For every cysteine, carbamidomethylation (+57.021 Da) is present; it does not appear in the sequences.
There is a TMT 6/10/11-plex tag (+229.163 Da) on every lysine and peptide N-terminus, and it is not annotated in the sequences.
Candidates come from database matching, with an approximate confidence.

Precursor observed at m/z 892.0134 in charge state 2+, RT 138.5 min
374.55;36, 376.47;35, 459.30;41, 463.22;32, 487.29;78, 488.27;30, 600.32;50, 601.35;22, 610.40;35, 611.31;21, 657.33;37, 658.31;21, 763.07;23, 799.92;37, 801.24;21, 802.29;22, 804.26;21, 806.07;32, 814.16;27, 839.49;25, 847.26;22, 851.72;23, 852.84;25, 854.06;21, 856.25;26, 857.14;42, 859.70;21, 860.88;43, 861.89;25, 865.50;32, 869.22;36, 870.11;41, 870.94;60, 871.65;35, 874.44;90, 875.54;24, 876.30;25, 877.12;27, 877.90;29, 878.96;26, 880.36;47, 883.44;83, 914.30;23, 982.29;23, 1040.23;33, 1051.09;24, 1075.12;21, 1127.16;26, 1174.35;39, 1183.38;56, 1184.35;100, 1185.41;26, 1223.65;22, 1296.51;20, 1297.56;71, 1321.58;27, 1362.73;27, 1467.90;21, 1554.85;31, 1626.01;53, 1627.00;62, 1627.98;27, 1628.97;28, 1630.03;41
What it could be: {"SGIIGSGLCVFSK": 0.99}
Modifications: only the fixed ones | Molecular formula: C74[13C]8H137N17[15N]2O22S | Calculated mass: 1782.0115 Da | Precursor error: +0.4 ppm | Explained intensity: 25% | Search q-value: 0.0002 | Protein match: Sphingomyelin phosphodiesterase 2 (SMPD2, O60906) | Taxon: Homo sapiens | Neutral mass: 1782.012 Da | Stretches of unproven order: S1-I3, S6-G7, C9-V10
Ion assignments:
* 487.29 = b3
* 1183.38 = y9
* 600.32 = b4
* 459.30 = a3
* 657.33 = b5
* 869.22 = y5
* 376.47 = y1
* 610.40 = y3
* 463.22 = y2
* 488.27 = b3 M+1
* 982.29 = y6
* 914.30 = b8
* 601.35 = b4 M+1
* 801.24 = b7
* 658.31 = b5 M+1
* 1296.51 = y10

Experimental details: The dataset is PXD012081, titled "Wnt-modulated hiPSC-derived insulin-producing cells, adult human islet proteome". The sample under study is from Homo sapiens. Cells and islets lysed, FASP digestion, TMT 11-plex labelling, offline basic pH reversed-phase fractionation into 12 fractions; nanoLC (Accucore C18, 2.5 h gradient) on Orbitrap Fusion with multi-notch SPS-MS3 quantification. Sample details: run type: fraction series; material: hiPSC-derived pancreatic endocrine cells and adult pancreatic islets (mixed in TMT pool); extract: basic pH reversed-phase peptide fraction. Digestion protease: trypsin. Instrument and fragmentation method: Orbitrap Fusion, CID. Fragments were measured at unit resolution, so match them within 0.5 m/z.